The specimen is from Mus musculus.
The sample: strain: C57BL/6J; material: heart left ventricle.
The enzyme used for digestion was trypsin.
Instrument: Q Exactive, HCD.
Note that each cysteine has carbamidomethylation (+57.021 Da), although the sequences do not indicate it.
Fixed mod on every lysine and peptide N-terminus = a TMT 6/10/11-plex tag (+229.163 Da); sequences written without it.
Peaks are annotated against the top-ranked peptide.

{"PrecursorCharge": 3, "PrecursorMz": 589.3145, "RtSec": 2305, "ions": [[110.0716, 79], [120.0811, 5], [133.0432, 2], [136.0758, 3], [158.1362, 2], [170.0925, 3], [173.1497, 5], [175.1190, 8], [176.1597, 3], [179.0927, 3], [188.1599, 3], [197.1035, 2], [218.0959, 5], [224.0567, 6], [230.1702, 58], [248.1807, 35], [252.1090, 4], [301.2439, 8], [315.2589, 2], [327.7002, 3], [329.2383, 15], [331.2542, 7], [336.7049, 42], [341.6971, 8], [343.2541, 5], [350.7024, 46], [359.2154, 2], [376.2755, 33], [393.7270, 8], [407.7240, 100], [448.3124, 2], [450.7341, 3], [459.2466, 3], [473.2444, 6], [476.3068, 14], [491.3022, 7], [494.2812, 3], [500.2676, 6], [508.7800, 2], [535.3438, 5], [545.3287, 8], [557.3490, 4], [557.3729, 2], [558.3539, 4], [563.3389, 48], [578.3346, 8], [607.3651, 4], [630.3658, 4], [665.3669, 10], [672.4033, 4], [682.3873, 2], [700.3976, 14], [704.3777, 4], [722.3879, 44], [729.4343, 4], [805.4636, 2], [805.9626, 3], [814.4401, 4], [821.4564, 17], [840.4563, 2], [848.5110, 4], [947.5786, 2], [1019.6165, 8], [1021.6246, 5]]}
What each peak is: 376.2755 = y(1) +K, 491.3022 = y(2) +D, 578.3346 = y(3) +S, 665.3669 = y(4) +S, 722.3879 = y(5) +G, 821.4564 = y(6) +V, 329.2383 = b(1) +V, 476.3068 = b(2) +F, 563.3389 = b(3) +S, 700.3976 = b(4) +H, 350.7024 = b(4)++, 814.4401 = b(5) +N, 407.7240 = b(5)++, 473.2444 = b(6)++ +M, 704.3777 = y(5)-H2O, 545.3287 = b(3)-H2O, 682.3873 = b(4)-H2O, 341.6971 = b(4)-H2O++, 301.2439 = a(1), 448.3124 = a(2), 535.3438 = a(3), 672.4033 = a(4), 252.1090 = internal HN, 110.0716 = immonium H, 120.0811 = immonium F, 230.1702 = cleaved tag
ID: VFSHNMVGSSDK, probability 99%
Modified residues: only the fixed ones
Precursor error: -1.0 ppm
Bond coverage: 11 of 11
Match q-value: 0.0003
Measured neutral mass: 1764.922 Da
Residues whose order the peaks leave open: none